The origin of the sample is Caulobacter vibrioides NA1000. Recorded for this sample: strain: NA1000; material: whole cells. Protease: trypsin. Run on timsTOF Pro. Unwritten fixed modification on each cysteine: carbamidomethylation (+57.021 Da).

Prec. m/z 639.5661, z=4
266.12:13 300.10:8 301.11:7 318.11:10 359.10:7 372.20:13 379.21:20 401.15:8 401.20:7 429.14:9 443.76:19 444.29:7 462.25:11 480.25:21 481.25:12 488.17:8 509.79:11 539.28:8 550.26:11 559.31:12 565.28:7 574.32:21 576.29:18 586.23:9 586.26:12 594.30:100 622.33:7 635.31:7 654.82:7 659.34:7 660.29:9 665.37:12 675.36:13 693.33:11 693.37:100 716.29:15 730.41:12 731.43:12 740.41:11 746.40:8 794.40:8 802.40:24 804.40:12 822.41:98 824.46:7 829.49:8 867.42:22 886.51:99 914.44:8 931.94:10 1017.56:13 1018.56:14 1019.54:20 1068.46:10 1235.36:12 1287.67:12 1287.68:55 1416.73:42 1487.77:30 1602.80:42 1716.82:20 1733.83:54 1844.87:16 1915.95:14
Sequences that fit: {"AHGLTNVEMDAEGNVMGVRPGTATK": "near certain"}
Molecular formula: C105H175N33O37S2 | Theoretical neutral mass: 2554.2268 Da | Precursor mass error: +3.3 ppm | Intensity explained: 73% | Order not fixed by the main ion series: A1-G3, G13-V15, P20-K25
Fragment assignments: 574.32 y6, 730.41 y7, 829.49 y8, 886.51 y9, 443.76 y9^2, 1017.56 y10, 1287.68 y13, 1416.73 y14, 1487.77 y15, 1602.80 y16, 1733.83 y17, 867.42 y17^2, 931.94 y18^2, 266.12 b3, 379.21 b4, 480.25 b5, 594.30 b6, 693.37 b7, 822.41 b8, 1068.46 b10, 1716.82 y17-17, 1844.87 y18-18, 462.25 b5-18, 576.29 b6-18, 675.36 b7-18, 804.40 b8-18, 665.37 a7, 635.31 parent-17^4, 301.11 internal EGN, 318.11 internal MDA, 1018.56 y10 iso1